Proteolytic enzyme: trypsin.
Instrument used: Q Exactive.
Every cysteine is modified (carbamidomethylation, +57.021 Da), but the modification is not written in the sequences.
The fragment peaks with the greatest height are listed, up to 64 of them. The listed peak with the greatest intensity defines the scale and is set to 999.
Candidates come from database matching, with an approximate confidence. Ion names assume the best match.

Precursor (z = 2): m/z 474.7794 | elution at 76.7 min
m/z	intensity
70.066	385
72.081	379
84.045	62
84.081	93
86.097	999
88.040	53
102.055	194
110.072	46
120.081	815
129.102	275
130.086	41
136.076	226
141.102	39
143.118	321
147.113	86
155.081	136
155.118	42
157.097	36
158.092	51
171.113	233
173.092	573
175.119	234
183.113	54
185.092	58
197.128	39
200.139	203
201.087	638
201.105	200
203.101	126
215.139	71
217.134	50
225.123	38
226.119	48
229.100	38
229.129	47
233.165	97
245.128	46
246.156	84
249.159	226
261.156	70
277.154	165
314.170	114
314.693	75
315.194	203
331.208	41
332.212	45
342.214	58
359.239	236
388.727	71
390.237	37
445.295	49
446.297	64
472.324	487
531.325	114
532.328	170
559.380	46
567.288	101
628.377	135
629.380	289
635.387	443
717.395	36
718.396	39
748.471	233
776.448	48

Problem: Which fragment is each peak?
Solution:
- y1, 175.12
- y2, 246.16
- y3, 359.24
- y4, 472.32
- y5, 635.39
- y6, 748.47
- b2, 201.09
- b3, 314.17
- y1-17, 158.09
- y2-17, 229.13
- y3-17, 342.21
- a2, 173.09
- internal LY-28, 249.16
- internal LY, 277.15
- internal LYI, 390.24
- immonium E-18, 84.05
- immonium L/I, 86.10
- immonium E, 102.06
- immonium Y, 136.08

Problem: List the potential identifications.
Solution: AELYILAR (prob. 0.99)